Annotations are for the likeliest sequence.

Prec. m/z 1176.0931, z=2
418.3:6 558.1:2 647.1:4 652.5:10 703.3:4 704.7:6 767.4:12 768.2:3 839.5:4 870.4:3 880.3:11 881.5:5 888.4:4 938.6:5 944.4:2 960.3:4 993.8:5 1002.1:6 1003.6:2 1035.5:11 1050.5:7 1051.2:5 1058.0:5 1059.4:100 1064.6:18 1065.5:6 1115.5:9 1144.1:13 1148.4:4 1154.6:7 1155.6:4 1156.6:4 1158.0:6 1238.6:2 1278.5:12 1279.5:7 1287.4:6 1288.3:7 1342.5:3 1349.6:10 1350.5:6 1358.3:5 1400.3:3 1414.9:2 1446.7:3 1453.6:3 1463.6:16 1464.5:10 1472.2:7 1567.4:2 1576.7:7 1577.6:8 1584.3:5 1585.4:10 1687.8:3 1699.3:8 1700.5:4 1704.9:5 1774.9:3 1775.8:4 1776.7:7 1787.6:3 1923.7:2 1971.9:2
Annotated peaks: 418.3 [y4], 652.5 [y6 +SM[Oxidation]], 767.4 [y7 +D], 880.3 [y8 +I], 1064.6 [y10 +AL], 1278.5 [y12 +VD], 1349.6 [y13 +A], 1463.6 [y14 +N], 1576.7 [y15 +L], 1704.9 [y16 +Q], 1775.8 [y17 +A], 1059.4 [y20 2+ +PTE[Methyl]], 647.1 [b6], 888.4 [b8 +QL], 1287.4 [b12], 1446.7 [y14-NH3], 1687.8 [y16-NH3], 558.1 [b5-H2O], 870.4 [b8-H2O], 1154.6 [b11-H2O], 1453.6 [b14-H2O], 768.2 [y7 M+1], 1065.5 [y10 M+1], 1279.5 [y12 M+1], 1350.5 [y13 M+1], 1464.5 [y14 M+1], 1577.6 [y15 M+1]
First choice: YAPTE[Methyl]AQLNAVDALIDSM[Oxidation]SLAK [fairly confident]
Modified residues: methylation on E5 and oxidation on M18
Elemental formula: C102H167N25O36S
Calculated monoisotopic mass: 2350.1726 Da
Error: -0.4 ppm
Share of listed intensity explained: 60%
Bond coverage: 12 of 21
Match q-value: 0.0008
Protein: X-ray repair cross-complementing protein 5 (XRCC5, P13010)
Location: 444-465
Protein's organism: Homo sapiens

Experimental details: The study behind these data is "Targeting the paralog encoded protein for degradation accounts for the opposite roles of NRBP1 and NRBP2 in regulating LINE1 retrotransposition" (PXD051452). Sample from Homo sapiens. The study asks how the paralogous pseudokinases NRBP1 and NRBP2 regulate LINE1 retrotransposition. Endogenous NRBP1/2 was immunoprecipitated from MCF-7 cells with an antibody recognising both proteins and compared with a normal rabbit IgG control, in three replicates, to define the interactome. Recorded for this sample: strain: MCF-7; material: cells; extract: immunoprecipitate, in-gel trypsin digest. Cleavage enzyme: trypsin. Fragments were measured at unit resolution, so match them within 0.5 m/z.